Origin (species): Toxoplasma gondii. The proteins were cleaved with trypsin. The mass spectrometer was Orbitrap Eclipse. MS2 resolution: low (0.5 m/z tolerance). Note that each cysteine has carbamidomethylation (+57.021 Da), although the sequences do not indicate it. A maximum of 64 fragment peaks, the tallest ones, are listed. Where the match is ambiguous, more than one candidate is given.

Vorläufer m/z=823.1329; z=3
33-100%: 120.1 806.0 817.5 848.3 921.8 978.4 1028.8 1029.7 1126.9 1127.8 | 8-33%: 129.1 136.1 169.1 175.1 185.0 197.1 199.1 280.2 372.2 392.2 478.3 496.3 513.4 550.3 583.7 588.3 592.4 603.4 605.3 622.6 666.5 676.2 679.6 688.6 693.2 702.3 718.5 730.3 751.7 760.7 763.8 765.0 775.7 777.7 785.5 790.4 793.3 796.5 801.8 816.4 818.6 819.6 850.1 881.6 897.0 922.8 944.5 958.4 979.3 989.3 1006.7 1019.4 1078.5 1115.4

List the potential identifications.
QSPVTLFGSTLVAGPFRQPPIVR (0.99)

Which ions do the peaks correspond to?
* 120.1 = Imm-F
* 175.1 = y_1
* 199.1 = b_2-NH3
* 496.3 = b_5-NH3
* 513.4 = b_5
* 751.7 = y_21^3
* 801.8 = b_16^2
* 817.5 = parent-H2O^3
* 848.3 = y_16^2
* 921.8 = y_17^2
* 944.5 = b_18^2
* 978.4 = y_18^2
* 1028.8 = y_19^2
* 1078.5 = y_20^2
* 1126.9 = y_21^2